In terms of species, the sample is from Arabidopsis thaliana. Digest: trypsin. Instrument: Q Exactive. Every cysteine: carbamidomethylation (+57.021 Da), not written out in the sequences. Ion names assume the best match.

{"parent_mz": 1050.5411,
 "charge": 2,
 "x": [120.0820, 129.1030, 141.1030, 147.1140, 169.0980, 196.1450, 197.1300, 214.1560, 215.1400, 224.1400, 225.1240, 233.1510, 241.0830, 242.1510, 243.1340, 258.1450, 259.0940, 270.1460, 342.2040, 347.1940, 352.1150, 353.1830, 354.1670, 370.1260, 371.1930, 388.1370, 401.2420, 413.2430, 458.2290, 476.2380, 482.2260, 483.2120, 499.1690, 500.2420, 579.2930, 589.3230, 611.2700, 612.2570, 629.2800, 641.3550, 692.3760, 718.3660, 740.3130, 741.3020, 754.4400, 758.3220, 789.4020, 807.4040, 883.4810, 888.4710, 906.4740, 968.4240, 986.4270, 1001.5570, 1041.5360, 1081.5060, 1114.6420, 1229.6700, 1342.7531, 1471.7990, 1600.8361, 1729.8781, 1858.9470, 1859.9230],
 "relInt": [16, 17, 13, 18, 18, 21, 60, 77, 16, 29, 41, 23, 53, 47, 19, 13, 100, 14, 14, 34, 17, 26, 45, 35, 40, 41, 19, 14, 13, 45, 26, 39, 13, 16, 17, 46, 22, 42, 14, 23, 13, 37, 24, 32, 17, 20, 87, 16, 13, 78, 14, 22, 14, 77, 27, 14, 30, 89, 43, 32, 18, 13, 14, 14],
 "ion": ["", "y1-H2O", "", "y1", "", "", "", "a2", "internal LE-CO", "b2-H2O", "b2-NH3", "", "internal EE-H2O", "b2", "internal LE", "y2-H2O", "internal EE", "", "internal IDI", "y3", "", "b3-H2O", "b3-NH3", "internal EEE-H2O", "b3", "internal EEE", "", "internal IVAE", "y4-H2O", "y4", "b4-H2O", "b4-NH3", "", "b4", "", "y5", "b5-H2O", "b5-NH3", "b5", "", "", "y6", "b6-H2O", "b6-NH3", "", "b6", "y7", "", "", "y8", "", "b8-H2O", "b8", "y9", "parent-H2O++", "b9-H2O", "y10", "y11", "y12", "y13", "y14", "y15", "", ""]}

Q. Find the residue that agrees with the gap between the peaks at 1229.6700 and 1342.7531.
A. The interval measures 113.0831 and matches leucine or isoleucine (L/I), residue mass 113.0841.

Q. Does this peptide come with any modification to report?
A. No reportable modification.

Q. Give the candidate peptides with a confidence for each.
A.
- QLEEEEIDIIVAEIEAEK (firm)